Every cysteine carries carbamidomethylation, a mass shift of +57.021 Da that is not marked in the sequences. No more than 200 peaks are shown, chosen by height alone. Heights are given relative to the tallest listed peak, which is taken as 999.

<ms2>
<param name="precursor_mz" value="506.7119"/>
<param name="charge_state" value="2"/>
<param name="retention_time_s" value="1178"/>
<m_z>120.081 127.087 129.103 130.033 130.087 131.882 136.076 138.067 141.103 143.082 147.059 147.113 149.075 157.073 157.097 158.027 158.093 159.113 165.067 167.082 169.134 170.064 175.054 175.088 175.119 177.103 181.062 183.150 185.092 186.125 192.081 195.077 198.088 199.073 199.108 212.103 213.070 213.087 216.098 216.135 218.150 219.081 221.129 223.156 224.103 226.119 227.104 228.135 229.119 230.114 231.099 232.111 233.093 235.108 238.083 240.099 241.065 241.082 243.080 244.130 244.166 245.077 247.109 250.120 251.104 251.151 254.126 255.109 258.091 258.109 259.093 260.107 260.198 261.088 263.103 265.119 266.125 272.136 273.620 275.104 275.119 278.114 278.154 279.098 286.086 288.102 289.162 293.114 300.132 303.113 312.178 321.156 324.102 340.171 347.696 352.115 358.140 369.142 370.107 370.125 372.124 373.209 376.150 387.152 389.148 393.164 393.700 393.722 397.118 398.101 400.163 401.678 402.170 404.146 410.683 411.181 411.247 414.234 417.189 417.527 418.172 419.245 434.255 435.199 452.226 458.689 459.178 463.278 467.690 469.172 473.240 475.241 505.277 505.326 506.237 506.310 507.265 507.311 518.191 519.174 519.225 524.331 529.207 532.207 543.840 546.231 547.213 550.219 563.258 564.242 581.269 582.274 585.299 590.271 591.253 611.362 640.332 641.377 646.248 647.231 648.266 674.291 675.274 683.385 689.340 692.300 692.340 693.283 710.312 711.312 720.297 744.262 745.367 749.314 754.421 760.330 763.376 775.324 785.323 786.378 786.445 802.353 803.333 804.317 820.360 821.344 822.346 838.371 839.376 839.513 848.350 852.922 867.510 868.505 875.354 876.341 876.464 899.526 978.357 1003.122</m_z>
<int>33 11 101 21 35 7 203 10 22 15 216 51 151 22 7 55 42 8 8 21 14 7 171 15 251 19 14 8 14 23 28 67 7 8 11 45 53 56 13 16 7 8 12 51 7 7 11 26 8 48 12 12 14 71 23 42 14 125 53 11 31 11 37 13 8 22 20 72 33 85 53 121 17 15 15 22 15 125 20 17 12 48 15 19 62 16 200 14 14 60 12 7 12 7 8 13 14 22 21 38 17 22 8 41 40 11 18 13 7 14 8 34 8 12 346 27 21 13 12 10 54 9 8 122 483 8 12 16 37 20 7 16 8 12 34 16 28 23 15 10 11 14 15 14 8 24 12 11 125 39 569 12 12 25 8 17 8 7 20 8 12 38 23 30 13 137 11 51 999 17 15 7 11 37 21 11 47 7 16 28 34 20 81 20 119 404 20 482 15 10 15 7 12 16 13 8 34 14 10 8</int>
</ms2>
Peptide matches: {"[Carbamyl]-MQEEYNR": "99%"}
Theoretical neutral mass: 1011.4080 Da; Explained intensity: 63%; From protein: Myeloid cell nuclear differentiation antigen (MNDA, P41218); Protein's organism: Homo sapiens; Neutral mass: 1011.409 Da; Order not fixed by the main ion series: none
Fragment matches: 136.08 [imm(Y)], 147.06 [a1], 158.09 [y1-NH3], 175.05 [b1], 175.12 [y1], 230.11 [internal QE-CO], 231.10 [internal EE-CO], 240.10 [internal QE-H2O], 241.08 [internal EE-H2O], 250.12 [internal YN-CO], 258.11 [internal QE], 259.09 [internal EE], 265.12 [internal EY-CO], 272.14 [y2-NH3], 275.10 [internal EY-H2O], 275.12 [a2], 278.11 [internal YN], 286.09 [b2-NH3], 289.16 [y2], 293.11 [internal EY], 303.11 [b2], 369.14 [internal QEE-H2O], 387.15 [internal QEE], 410.68 [y6-H2O^2], 435.20 [y3-NH3], 452.23 [y3], 550.22 [internal QEEY], 563.26 [y4-H2O], 564.24 [y4-NH3], 581.27 [y4], 582.27 [y4 13C], 692.30 [y5-H2O], 693.28 [y5-NH3], 710.31 [y5], 711.31 [y5 13C], 820.36 [y6-H2O], 821.34 [y6-NH3], 822.35 [y6-NH3 13C], 838.37 [y6], 839.38 [y6 13C]

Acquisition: Taxonomy: Homo sapiens. The peptides come from proteins digested with trypsin. Fragmentation type: HCD.